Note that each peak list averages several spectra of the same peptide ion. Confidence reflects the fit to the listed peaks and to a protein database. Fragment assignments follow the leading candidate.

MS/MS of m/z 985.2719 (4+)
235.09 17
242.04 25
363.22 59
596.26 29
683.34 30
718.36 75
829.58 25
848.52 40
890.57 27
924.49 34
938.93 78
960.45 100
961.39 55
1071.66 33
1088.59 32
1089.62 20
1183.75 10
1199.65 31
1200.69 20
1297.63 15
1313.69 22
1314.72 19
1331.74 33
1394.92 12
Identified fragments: 363.22 [y_3 +SEK] | 718.36 [y_6 +NLQ] | 960.45 [y_8 +LE] | 1088.59 [y_9 +Q] | 1331.74 [y_11 +DQ] | 938.93 [b_17^2] | 1199.65 [y_10-NH3] | 829.58 [y_7-H2O or b_8-NH3] | 1183.75 [y_21-H2O^2 or b_11-NH3] | 961.39 [y_8 isotope] | 1089.62 [y_9 isotope]
Proposed peptides:
  FESPSGQLLIQILQSHPHLIPATVDQQLENLQSEK (possible, 60%)
  anything else (possible, 40%)

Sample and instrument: Taxonomy: Zea mays. The data were collected using HCD fragmentation. Fragment m/z values are accurate only to about 0.5.